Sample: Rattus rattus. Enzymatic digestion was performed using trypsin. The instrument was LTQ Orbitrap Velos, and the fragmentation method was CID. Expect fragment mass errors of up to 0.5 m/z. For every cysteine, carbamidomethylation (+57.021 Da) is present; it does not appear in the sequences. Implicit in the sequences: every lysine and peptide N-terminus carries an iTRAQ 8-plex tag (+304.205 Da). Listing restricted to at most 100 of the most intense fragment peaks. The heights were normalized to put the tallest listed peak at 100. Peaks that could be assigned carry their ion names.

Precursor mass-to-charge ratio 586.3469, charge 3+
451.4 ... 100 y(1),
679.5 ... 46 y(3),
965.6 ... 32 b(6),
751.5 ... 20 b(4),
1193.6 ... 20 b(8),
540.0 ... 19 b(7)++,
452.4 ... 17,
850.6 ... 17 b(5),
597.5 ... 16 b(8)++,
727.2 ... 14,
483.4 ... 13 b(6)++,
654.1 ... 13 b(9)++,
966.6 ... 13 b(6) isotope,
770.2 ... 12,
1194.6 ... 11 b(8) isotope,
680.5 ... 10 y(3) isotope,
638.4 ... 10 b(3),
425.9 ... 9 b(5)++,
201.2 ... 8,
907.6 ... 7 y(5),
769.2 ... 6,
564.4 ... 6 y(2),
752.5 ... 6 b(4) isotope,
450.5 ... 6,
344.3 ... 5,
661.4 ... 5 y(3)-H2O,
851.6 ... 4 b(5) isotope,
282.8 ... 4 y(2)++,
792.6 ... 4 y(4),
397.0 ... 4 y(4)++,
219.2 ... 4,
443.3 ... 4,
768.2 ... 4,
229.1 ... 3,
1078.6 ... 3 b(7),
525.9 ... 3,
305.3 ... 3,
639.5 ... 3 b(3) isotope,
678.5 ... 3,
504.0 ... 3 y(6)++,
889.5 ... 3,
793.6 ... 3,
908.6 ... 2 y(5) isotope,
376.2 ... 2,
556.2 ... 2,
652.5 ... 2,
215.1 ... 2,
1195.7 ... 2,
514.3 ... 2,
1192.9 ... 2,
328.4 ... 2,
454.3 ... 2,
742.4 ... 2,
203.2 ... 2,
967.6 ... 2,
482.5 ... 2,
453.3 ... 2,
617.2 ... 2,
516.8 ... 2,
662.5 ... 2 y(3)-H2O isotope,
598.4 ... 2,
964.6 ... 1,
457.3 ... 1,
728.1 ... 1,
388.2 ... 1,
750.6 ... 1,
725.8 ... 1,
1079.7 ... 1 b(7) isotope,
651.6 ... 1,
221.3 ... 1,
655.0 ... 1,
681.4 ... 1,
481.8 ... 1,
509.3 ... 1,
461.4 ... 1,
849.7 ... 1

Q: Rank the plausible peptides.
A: FGEIVDIDIK
Confidence: secure, 99%

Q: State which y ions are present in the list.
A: y1, y2, y3, y4, y5 and y6.